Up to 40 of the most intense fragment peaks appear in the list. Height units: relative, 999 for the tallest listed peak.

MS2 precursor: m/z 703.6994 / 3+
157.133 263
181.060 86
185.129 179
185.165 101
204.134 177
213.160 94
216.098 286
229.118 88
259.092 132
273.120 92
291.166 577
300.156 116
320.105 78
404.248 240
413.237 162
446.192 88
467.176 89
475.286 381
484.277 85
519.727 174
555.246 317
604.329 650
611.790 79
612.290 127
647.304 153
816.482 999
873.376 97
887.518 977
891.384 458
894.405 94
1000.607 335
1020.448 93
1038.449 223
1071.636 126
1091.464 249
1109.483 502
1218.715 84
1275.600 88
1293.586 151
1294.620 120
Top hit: SQGPGTSFEFALAIVEALSGK
Est. probability: 99%
PTMs: none
Formula: C95H149N23O31
Calculated mass: 2108.0790 Da
Share of listed intensity explained: 81%
Backbone bonds with an ion: 12 of 20
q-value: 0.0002
Protein's organism: Cricetulus griseus
Neutral mass: 2108.076 Da
Cleavage: one end was not made by the enzyme
Stretches of unproven order: S1-Q2, P4-E9, I14-V15, G20-K21
Annotated peaks: {"y8": 816.482, "y9": 887.518, "y6": 604.329, "y3": 291.166, "b11": 1109.483, "b9": 891.384, "y5": 475.286, "y10": 1000.607, "b2": 216.098, "internal AL-CO": 157.133, "b11-H2O": 1091.464, "y4": 404.248, "b10": 1038.449, "internal AL": 185.129, "y2": 204.134, "internal AIVE": 413.237, "y11": 1071.636, "internal VEA": 300.156, "internal IV-CO": 185.165, "b9-H2O": 873.376, "internal IV": 213.160, "b10-H2O": 1020.448, "b3": 273.120, "b13-H2O": 1275.600, "internal VE": 229.118, "y12": 1218.715}

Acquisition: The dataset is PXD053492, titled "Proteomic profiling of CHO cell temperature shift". The sample is from Cricetulus griseus. Experimental condition: strain: CHO-K1 (monoclonal antibody producing); material: cells; medium: SFM-II; treatment: 37 °C (no shift). The peptides result from digestion with trypsin. Data were collected with HCD fragmentation on Orbitrap Eclipse.